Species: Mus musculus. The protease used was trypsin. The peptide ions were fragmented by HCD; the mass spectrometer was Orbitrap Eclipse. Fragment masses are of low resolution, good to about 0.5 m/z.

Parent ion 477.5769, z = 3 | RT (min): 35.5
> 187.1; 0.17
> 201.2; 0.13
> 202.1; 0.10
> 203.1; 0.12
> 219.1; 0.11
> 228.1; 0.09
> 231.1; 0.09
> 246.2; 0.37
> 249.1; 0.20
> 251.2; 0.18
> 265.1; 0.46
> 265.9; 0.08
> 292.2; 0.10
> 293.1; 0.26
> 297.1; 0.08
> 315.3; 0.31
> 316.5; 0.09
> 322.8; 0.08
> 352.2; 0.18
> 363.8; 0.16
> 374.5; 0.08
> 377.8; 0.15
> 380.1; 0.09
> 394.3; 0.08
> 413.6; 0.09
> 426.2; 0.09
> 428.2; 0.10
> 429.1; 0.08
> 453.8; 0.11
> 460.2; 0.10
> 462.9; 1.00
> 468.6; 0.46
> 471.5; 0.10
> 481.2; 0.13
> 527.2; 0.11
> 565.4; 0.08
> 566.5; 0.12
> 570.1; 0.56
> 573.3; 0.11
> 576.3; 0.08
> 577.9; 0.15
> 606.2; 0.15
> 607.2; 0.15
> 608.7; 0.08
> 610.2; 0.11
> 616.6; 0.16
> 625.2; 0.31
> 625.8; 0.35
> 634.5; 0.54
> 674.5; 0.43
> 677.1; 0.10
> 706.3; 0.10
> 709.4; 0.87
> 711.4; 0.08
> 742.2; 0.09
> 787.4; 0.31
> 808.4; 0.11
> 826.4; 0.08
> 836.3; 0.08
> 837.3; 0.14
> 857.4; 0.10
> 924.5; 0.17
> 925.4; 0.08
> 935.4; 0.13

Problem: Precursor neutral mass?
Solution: 1429.709 Da, from (m/z − 1.00728) × 3.

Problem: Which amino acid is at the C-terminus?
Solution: Residue: lysine (K).

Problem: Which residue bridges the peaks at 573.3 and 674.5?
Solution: Measured gap 101.2 versus residue mass 101.0: a match to threonine (T).

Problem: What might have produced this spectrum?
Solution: {"YETIHLTEEPAK": 0.99}

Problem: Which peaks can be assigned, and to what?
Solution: y(3) at 315.3 | y(5) at 573.3 | y(6) at 674.5 | y(7) at 787.4 | y(8) at 924.5 | y(8)++ at 462.9 | y(10)++ at 570.1 | y(11)++ at 634.5 | b(2) at 293.1 | b(5)++ at 322.8 | y(2)-NH3 at 201.2 | a(2) at 265.1 | b(3) or y(7)++ at 394.3 | y(8) iso1 at 925.4

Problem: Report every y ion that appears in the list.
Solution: y3, y5, y6, y7, y8, y10 and y11.